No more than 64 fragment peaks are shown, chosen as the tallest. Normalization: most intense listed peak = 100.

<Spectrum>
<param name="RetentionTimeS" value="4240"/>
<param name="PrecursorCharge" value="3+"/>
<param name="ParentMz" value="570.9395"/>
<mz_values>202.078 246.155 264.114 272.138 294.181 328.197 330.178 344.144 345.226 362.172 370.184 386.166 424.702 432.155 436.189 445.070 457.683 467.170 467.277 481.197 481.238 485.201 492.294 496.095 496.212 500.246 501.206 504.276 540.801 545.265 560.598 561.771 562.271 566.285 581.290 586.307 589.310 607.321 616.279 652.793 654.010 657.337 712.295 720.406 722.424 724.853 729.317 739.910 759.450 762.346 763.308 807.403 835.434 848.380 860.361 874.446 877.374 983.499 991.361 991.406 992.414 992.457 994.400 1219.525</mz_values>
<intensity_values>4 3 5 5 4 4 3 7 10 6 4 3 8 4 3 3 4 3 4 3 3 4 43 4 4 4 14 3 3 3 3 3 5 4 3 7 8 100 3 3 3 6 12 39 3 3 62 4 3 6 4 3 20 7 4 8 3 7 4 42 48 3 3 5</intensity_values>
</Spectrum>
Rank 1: NDRDLDFDIDFVAR (prob. 0.99)
Elemental formula: C74H111N21O26
Monoisotopic mass: 1709.8009 Da
Error: -2.5 ppm
Explained intensity: 70%
Bonds covered: 8 of 13
Order not fixed by the main ion series: N1-D4, L5-D6, A13-R14
Peak assignments:
  607.321 y5
  729.317 b6
  992.414 b8+i
  492.294 y4
  991.406 b8
  720.406 y6
  835.434 y7
  501.206 b4
  712.295 b6-NH3
  345.226 y3
  589.310 y5-H2O
  344.144 internal DLD
  362.172 internal DFV
  1219.525 b10
  272.138 internal DR
  500.246 internal DRDL
  328.197 y3-NH3
  496.212 b8^2
  246.155 y2

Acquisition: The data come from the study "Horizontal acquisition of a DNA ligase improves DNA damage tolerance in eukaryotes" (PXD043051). Sample: Adineta vaga. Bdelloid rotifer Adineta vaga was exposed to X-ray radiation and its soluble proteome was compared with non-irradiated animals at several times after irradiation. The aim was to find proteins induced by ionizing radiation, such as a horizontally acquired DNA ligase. Conditions of this sample: material: whole animal soluble protein extract. The sample was digested using trypsin. Acquisition was done on timsTOF Pro.